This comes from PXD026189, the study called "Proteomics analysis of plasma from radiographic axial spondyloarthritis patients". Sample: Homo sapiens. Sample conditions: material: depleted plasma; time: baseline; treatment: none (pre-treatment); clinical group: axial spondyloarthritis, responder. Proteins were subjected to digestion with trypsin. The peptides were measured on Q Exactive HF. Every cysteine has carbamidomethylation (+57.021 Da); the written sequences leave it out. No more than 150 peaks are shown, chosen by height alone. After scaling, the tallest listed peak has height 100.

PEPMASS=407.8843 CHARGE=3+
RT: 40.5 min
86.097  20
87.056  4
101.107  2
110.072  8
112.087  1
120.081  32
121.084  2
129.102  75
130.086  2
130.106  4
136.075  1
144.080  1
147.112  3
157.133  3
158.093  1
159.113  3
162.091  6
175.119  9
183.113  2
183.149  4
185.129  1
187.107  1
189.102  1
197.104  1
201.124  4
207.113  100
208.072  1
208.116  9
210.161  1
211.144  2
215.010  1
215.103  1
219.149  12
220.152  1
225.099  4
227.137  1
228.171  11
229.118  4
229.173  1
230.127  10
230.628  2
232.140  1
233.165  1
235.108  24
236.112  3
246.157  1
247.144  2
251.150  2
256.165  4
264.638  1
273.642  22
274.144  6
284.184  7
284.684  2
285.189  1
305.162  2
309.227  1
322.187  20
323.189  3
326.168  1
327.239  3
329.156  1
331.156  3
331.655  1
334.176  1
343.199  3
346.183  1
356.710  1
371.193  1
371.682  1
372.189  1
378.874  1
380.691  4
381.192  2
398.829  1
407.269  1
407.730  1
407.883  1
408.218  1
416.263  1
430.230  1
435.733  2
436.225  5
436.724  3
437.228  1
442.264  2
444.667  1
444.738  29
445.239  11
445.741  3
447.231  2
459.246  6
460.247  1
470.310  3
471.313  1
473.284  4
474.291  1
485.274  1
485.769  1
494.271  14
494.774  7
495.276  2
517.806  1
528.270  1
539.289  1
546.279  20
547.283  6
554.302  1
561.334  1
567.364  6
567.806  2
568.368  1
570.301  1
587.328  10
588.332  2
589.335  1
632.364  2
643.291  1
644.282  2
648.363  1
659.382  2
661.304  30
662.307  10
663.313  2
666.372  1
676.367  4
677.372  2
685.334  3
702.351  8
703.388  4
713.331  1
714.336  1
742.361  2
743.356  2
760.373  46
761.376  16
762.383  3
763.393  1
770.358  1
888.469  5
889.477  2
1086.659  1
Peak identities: 175.119 [y1], 322.187 [y2], 459.246 [y3], 230.127 [y3 2+], 546.279 [y4], 273.642 [y4 2+], 661.304 [y5], 331.156 [y5 2+], 760.373 [y6], 380.691 [y6 2+], 888.469 [y7], 444.738 [y7 2+], 494.271 [y8 2+], 567.806 [y9 2+], 378.874 [y9 3+], 235.108 [b2], 334.176 [b3], 561.334 [b5], 676.367 [b6], 158.093 [y1-NH3], 305.162 [y2-NH3], 528.270 [y4-H2O], 264.638 [y4-H2O 2+], 643.291 [y5-H2O], 644.282 [y5-NH3], 742.361 [y6-H2O], 371.682 [y6-H2O 2+], 435.733 [y7-H2O 2+], 436.225 [y7-NH3 2+], 207.113 [a2], 407.883 [parent 3+], 187.107 [VD-CO internal], 197.104 [SH-CO internal], 215.103 [VD internal], 219.149 [FV-CO internal], 225.099 [SH internal], 228.171 [VK internal], 247.144 [FV internal], 327.239 [VKV internal], 343.199 [KVD internal], 430.230 [KVDS internal], 442.264 [VKVD internal], 101.107 [K immonium], 110.072 [H immonium], 112.087 [R-NH3 immonium], 120.081 [F immonium], 121.084 [F immonium iso1], 208.116 [a2 iso1], 220.152 [FV-CO internal iso1], 229.173 [VK internal iso1], 230.628 [y3 2+ iso1], 236.112 [b2 iso1], 274.144 [y4 2+ iso1], 323.189 [y2 iso1], 331.655 [y5 2+ iso1], 381.192 [y6 2+ iso1], 408.218 [parent 3+ iso1], 436.724 [y7-NH3 2+ iso1], 437.228 [y7-NH3 2+ iso2], 445.239 [y7 2+ iso1], 445.741 [y7 2+ iso2], 460.247 [y3 iso1], 494.774 [y8 2+ iso1], 495.276 [y8 2+ iso2], 547.283 [y4 iso1], 662.307 [y5 iso1], 663.313 [y5 iso2], 677.372 [b6 iso1], 761.376 [y6 iso1], 762.383 [y6 iso2], 763.393 [y6 iso3], 889.477 [y7 iso1]
Proposed peptide: SFVKVDSHFR (firm, 99%)
Chemical formula: C56H84N16O15
Monoisotopic mass: 1220.6302 Da
Precursor mass error: +0.7 ppm
Explained intensity: 71%
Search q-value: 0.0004
Protein match: Alpha-2-macroglobulin (A2M, P01023)
Location: 351-360
Measured neutral mass: 1220.631 Da
Peptide ends: one end was not made by the enzyme
Order not shown by the fragments: none